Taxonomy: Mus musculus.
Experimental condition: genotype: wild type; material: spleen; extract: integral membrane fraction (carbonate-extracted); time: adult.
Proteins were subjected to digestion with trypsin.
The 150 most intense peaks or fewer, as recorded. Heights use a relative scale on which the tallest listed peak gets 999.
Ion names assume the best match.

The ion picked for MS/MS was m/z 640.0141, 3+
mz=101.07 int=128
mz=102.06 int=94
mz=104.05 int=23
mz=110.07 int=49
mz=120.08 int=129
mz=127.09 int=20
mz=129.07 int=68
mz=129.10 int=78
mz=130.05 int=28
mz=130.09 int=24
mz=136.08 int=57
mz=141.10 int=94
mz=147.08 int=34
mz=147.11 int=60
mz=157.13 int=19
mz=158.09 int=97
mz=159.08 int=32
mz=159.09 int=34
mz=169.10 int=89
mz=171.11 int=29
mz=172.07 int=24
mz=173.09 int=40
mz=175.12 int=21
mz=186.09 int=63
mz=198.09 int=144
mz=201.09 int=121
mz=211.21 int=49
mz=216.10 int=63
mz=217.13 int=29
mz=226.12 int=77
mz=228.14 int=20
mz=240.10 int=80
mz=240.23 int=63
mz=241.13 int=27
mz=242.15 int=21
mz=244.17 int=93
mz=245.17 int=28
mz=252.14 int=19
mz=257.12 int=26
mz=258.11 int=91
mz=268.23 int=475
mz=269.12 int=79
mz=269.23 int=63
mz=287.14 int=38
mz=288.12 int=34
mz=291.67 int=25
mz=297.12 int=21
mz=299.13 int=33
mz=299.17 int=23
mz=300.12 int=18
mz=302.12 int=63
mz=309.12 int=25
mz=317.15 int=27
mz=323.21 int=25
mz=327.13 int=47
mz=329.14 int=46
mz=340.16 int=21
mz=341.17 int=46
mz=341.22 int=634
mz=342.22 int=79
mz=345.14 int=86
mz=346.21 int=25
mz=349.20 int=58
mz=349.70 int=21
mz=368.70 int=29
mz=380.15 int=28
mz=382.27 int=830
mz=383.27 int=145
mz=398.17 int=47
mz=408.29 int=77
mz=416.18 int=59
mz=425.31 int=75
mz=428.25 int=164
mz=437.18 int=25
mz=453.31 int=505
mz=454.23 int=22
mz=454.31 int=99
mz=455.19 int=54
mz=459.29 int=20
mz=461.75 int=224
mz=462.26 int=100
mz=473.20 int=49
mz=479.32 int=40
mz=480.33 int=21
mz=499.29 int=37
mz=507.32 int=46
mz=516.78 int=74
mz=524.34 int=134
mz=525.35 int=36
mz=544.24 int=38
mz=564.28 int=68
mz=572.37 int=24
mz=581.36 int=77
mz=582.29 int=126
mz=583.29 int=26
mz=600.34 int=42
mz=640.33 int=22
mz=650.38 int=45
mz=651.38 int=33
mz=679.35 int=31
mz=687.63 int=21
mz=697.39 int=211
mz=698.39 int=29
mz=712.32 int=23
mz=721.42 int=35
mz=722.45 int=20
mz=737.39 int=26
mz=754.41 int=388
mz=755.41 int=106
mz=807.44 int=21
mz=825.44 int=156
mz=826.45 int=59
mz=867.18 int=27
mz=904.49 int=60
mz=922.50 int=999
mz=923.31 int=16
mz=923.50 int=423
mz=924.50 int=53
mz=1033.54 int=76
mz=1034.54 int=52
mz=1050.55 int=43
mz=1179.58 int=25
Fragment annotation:
* 147.11 = y1
* 244.17 = y2
* 341.22 = y3
* 171.11 = y3++
* 428.25 = y4
* 499.29 = y5
* 600.34 = y6
* 697.39 = y7
* 349.20 = y7++
* 754.41 = y8
* 825.44 = y9
* 922.50 = y10
* 461.75 = y10++
* 1050.55 = y11
* 268.23 = b1
* 382.27 = b2
* 453.31 = b3
* 524.34 = b4
* 581.36 = b5
* 129.10 = y1-H2O
* 130.09 = y1-NH3
* 323.21 = y3-H2O
* 291.67 = y6-H2O++
* 368.70 = y8-H2O++
* 807.44 = y9-H2O
* 904.49 = y10-H2O
* 1033.54 = y11-NH3
* 516.78 = y11-H2O++
* 507.32 = b4-NH3
* 650.38 = b6-H2O
* 721.42 = b7-H2O
* 240.23 = a1
* 425.31 = a3
* 129.07 = internal-AG
* 141.10 = internal-PA-CO
* 158.09 = internal-NA-CO
* 159.08 = internal-SA
* 169.10 = internal-PA
* 173.09 = internal-TA
* 186.09 = internal-NA
* 198.09 = internal-AGS-H2O
* 201.09 = internal-AE
* 216.10 = internal-AGS
* 226.12 = internal-QP
* 240.10 = internal-EQ-H2O
* 257.12 = internal-NAA
* 258.11 = internal-EQ
* 287.14 = internal-AAGS
* 288.12 = internal-SAE
* 329.14 = internal-AEQ
* 345.14 = internal-GSAE
* 416.18 = internal-SAEQ
* 454.23 = internal-PTASP
* 101.07 = imm(Q)
* 102.06 = imm(E)
* 245.17 = y2 isotope
* 269.23 = b1 isotope
* 342.22 = y3 isotope
* 349.70 = y7++ isotope
* 383.27 = b2 isotope
* 454.31 = b3 isotope
* 462.26 = y10++ isotope
* 525.35 = b4 isotope
* 651.38 = b6-H2O isotope
* 698.39 = y7 isotope
* 755.41 = y8 isotope
* 826.45 = y9 isotope
* 923.50 = y10 isotope
* 924.50 = y10 2nd isotope
* 1034.54 = y11-NH3 isotope
Peptide matches:
1) [Myristoyl]-GNAAGSAEQPAGPTASPPK - 90%
Mods: myristoylation on the N-terminus | Theoretical neutral mass: 1917.0207 Da | Mass error: -0.1 ppm | Bonds covered: 16 of 18 | Organism: Mus musculus | Precursor neutral mass: 1917.020 Da